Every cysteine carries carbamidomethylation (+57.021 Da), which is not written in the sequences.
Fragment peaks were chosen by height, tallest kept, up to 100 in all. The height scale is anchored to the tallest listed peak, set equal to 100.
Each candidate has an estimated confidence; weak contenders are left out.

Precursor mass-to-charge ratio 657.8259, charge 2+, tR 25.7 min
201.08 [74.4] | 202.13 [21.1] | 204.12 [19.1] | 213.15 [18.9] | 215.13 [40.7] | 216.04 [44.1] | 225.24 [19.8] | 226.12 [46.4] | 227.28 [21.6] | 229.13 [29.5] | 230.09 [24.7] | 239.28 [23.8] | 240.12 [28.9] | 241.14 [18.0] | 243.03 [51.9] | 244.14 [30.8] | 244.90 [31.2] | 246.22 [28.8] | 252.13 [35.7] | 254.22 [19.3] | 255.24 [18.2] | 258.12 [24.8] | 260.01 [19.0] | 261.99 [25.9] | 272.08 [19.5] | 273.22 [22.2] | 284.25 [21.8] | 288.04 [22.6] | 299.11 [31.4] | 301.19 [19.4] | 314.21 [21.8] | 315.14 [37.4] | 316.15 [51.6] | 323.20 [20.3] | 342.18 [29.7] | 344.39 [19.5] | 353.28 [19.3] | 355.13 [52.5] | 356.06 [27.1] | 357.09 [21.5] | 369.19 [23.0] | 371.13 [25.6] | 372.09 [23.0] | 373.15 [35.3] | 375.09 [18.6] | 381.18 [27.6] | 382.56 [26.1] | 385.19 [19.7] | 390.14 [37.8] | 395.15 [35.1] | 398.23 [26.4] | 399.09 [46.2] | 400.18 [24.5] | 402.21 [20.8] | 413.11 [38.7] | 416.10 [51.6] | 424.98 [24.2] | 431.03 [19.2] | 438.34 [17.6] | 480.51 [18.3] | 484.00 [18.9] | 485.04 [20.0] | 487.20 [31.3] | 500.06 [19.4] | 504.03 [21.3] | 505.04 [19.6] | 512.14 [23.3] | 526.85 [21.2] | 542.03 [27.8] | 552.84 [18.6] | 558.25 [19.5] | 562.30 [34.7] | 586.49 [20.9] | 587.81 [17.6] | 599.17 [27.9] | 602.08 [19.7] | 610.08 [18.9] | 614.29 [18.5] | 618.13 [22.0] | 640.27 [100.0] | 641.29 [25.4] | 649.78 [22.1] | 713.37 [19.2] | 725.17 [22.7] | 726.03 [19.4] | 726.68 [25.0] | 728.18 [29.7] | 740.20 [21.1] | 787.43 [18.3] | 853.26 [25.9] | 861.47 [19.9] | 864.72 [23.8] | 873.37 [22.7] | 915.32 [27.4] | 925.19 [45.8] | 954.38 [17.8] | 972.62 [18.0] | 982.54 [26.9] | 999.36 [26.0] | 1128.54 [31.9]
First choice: WEIQRPDQDK (99%)
Modified residues: none | Chemical formula: C57H87N17O19 | Calculated monoisotopic mass: 1313.6364 Da | Explained intensity: 9% | Backbone bonds with an ion: 5 of 9 | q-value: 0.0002 | Protein match: Single-stranded-DNA-specific exonuclease RecJ (recJ, O32044) | Location: 8-17 | Observed mass: 1313.637 Da | Order not shown by the fragments: I3-R5, P6-D7, D9-K10
Marked peaks: 261.99 = y2, 288.04 = a2, 316.15 = b2, 390.14 = y3, 602.08 = y5, 713.37 = b5, 999.36 = y8, 1128.54 = y9

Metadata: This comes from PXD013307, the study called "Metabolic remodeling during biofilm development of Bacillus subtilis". The specimen is from Bacillus subtilis subsp. subtilis NCIB 3610 = ATCC 6051 = DSM 10. Recorded for this sample: strain: NCIB 3610; material: pellicle biofilm cells; time: 28 h. Proteolysis was carried out with trypsin. Precursors were fragmented using HCD. Low-resolution MS/MS; allow 0.5 m/z on fragment masses.